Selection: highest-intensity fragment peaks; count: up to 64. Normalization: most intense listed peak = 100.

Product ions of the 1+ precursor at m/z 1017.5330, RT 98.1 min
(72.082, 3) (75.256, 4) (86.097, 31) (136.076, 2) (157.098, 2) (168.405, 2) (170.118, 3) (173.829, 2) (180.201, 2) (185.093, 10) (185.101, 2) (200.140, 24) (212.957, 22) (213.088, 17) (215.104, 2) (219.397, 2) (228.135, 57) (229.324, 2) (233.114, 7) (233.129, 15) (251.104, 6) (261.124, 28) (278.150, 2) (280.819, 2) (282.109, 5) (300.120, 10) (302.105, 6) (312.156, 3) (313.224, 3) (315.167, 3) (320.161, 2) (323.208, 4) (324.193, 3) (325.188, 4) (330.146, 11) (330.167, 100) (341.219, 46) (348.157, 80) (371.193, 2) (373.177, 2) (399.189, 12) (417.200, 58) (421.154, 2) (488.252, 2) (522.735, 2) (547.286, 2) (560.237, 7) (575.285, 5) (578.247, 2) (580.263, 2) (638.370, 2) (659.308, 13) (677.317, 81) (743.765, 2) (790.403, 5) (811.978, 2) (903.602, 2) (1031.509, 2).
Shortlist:
- NLIPYSPDV | 0.99
PTMs: none
Error: +7.7 ppm
Bond coverage: 6 of 8
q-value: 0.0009
Protein match: ER membrane protein complex subunit 1 (EMC1, Q8N766)
Precursor neutral mass: 1016.526 Da
Stretches of unproven order: N1-L2, D8-V9
Fragment annotation: 330.167 = y3 | 677.317 = y6 | 348.157 = int(PYS) | 417.200 = y4 | 228.135 = b2 | 341.219 = b3 | 86.097 = immonium L/I | 261.124 = int(PY) | 200.140 = a2 | 213.088 = int(PD) | 233.129 = int(PY-CO) | 659.308 = y6-H2O | 399.189 = y4-H2O | 330.146 = int(PYS-H2O) | 300.120 = int(SPD) | 185.093 = int(SP) | 560.237 = int(PYSPD) | 233.114 = y2 | 251.104 = int(YS) | 282.109 = int(SPD-H2O) | 790.403 = y7 | 313.224 = a3 | 72.082 = immonium V | 312.156 = y3-H2O | 157.098 = int(SP-CO) | 136.076 = immonium Y | 580.263 = y5 | 215.104 = y2-H2O

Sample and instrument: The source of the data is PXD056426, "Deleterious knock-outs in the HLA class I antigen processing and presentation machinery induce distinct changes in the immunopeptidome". This sample is of Homo sapiens origin. Conditions of this sample: strain: HAP1; material: cultured cells; extract: HLA class I immunopeptides (W6/32 immunoprecipitation). Data were acquired on peptides that had not been treated with a protease. The fragmentation method was HCD, and the measurements were made on Q Exactive HF.